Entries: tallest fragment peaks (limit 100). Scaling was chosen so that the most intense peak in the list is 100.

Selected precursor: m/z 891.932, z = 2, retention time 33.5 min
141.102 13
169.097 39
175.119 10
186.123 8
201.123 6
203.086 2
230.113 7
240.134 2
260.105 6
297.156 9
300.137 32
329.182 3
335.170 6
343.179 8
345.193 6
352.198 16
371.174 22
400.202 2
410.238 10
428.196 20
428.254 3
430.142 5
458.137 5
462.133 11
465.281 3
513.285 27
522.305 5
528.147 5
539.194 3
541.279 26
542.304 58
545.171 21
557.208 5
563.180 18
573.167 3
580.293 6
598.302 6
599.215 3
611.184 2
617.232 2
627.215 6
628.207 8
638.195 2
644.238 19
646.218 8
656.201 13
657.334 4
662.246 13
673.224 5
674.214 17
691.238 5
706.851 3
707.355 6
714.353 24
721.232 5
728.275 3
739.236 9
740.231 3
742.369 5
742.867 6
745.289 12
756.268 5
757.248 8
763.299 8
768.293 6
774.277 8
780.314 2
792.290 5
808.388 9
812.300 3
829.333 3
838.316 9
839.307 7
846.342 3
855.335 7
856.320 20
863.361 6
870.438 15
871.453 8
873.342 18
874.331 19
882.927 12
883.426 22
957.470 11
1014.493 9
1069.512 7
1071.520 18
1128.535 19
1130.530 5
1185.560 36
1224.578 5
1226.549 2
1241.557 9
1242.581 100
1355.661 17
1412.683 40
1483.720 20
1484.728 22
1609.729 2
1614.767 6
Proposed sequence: PAMAGLGGGGGSGVGDGGGPVR
Chance of being right: 0.99
Calculated mass: 1781.8479 Da; Bonds covered: 15 of 21; Protein match: BTB/POZ domain-containing protein KCTD2 (KCTD2, Q14681); Residues: 8-29; Species: Homo sapiens; Precursor neutral mass: 1781.849 Da
What each peak is:
175.119  y1
542.304  y6
657.334  y7
714.353  y8
870.438  y10
957.470  y11
1014.493  y12
1071.520  y13
1128.535  y14
1185.560  y15
1242.581  y16
1355.661  y17
1412.683  y18
706.851  y18^2
1483.720  y19
742.369  y19^2
1614.767  y20
169.097  b2
300.137  b3
371.174  b4
428.196  b5
541.279  b6
598.302  b7
1069.512  b14
1241.557  b16
1224.578  y16-H2O
580.293  b7-H2O
141.102  a2
343.179  a4
400.202  a5
513.285  a6
882.927  parent-H2O^2
883.426  parent-NH3^2
203.086  int. AM
260.105  int. MAG
742.867  y19^2 13C
1484.728  y19 13C

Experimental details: The sample was obtained from Homo sapiens. Acquired with HCD fragmentation.